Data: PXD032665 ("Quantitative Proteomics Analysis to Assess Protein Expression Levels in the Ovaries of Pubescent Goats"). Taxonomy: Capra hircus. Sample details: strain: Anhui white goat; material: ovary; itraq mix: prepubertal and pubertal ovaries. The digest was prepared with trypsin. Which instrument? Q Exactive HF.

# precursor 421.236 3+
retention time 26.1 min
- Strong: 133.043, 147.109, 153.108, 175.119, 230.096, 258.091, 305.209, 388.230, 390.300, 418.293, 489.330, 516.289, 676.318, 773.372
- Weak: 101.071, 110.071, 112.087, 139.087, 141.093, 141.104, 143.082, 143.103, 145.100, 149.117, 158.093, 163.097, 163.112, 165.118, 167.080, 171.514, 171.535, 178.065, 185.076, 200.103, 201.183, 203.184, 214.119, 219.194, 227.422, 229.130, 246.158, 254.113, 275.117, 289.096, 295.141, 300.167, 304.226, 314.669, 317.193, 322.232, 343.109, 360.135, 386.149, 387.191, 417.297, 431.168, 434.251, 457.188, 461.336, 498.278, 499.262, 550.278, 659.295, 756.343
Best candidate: [+304.2054]-LAPC[+57.0215]QAAAR (prob. 99%)
Chemical formula: C46[13C]7H92N17[15N]O15S
Matched intensity: 68%
Bonds covered: 8 of 8
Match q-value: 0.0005
Precursor neutral mass: 1260.686 Da
Marked peaks: {"imm. Q": 101.071, "imm. R-NH3": 112.087, "imm. C(cam)": 133.043, "AA internal": 143.082, "y1-NH3": 158.093, "y1": 175.119, "QA internal": 200.103, "AAA internal": 214.119, "y2-NH3": 229.130, "PC[+57.0215]-CO internal": 230.096, "y2": 246.158, "PC[+57.0215] internal": 258.091, "C[+57.0215]Q internal": 289.096, "y3-NH3": 300.167, "y3": 317.193, "C[+57.0215]QA internal": 360.135, "PC[+57.0215]Q internal": 386.149, "y7²⁺": 387.191, "y4": 388.230, "a1": 390.300, "b1": 418.293, "C[+57.0215]QAA internal": 431.168, "APC[+57.0215]Q internal": 457.188, "a2": 461.336, "b2": 489.330, "y5-NH3": 499.262, "y5": 516.289, "y6-NH3": 659.295, "y6": 676.318, "y7-NH3": 756.343, "y7": 773.372}